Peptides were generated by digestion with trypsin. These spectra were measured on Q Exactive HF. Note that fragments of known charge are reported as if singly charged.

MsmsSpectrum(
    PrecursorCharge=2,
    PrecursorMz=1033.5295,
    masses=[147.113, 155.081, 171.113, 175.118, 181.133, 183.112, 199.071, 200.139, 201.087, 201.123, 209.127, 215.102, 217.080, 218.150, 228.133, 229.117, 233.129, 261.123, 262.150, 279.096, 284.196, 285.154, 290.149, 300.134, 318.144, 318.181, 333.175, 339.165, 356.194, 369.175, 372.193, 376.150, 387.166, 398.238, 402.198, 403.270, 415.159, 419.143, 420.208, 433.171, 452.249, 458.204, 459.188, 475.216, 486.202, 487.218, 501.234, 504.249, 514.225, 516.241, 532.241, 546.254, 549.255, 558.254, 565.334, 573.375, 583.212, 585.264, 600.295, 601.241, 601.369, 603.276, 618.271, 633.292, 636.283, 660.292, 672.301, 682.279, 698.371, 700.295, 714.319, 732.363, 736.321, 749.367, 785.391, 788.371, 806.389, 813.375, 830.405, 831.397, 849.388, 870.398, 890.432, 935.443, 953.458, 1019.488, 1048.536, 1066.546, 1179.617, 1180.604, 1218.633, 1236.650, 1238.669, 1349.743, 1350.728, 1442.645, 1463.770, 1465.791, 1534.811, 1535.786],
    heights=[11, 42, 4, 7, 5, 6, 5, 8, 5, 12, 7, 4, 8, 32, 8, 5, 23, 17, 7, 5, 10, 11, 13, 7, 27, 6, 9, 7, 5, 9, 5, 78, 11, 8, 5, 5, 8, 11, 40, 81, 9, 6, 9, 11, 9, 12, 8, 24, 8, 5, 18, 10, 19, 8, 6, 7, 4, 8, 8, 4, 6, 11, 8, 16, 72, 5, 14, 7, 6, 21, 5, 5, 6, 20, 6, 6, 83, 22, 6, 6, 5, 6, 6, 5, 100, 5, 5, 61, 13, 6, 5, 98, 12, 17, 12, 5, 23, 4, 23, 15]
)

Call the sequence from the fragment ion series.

Precursor m/z = 1033.5295, charge = 2+, neutral mass = 2065.044 Da.

y ions in order from the C-terminus, measured from water plus a proton (19.018):
y1 147.113: +128.095 = K
y2 218.150: +71.037 = A
y3 333.175: +115.025 = D
y4 420.208: +87.033 = S
y5 549.255: +129.047 = E
y6 636.283: +87.028 = S
y7 749.367: +113.084 = L/I
y8 806.389: +57.022 = G
y9 953.458: +147.069 = F
y10 1066.546: +113.088 = L/I
y11 1179.617: +113.071 = L/I
y12 1236.650: +57.033 = G
y13 1349.743: +113.093 = L/I
y14 1463.770: +114.027 = N
y15 1534.811: +71.041 = A
Subtract the last y ion from the whole peptide (MH+): 531.24 = a gap of unknown composition

Beginning at a proton (1.007), read the b ions from the N-terminus:
b2 155.081: +154.074 = perhaps G + P (order unknown)
b3 318.144: +163.063 = Y
b4 433.171: +115.027 = D
b5 532.241: +99.070 = V
b6 603.276: +71.035 = A
b8 830.405: +227.129 = perhaps A + R, or L/I + N, or Q + V (order unknown)

These singly charged ions give only part of the sequence: {154.074}YDVANLGLLFGLSESDAK. Mass does not tell L from I, so L stands for either.

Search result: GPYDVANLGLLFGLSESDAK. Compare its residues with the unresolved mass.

154.074 Da is GP, whose residues add up to 154.074.
Calculated mass 2065.037 Da; observed 2065.044 Da.

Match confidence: confident
Matched peaks: 147.113 [y1], 155.081 [b2], 171.113 [int(VA)], 199.071 [int(SE-H2O)], 200.139 [y2-H2O], 201.123 [y2-NH3], 215.102 [int(DV)], 217.080 [int(SE)], 218.150 [y2], 228.133 [int(NL)], 233.129 [int(PY-CO)], 261.123 [int(PY)], 279.096 [int(YD)], 284.196 [int(LGL)], 285.154 [int(VAN)], 290.149 [a3], 300.134 [b3-H2O], 318.144 [b3], 318.181 [int(LFG)], 333.175 [y3], 356.194 [int(ANLG)], 376.150 [int(PYD)], 398.238 [int(VANL)], 402.198 [y4-H2O], 415.159 [b4-H2O], 419.143 [int(SESD)], 420.208 [y4], 433.171 [b4], 475.216 [int(PYDV)], 514.225 [b5-H2O], 532.241 [b5], 546.254 [int(PYDVA)], 549.255 [y5], 585.264 [b6-H2O], 603.276 [b6], 618.271 [y6-H2O], 636.283 [y6], 700.295 [b7-NH3], 749.367 [y7], 788.371 [y8-H2O], 806.389 [y8], 813.375 [b8-NH3], 830.405 [b8], 870.398 [b9-NH3], 935.443 [y9-H2O], 953.458 [y9], 1048.536 [y10-H2O], 1066.546 [y10], 1179.617 [y11], 1218.633 [y12-H2O], 1236.650 [y12], 1349.743 [y13], 1463.770 [y14], 1534.811 [y15]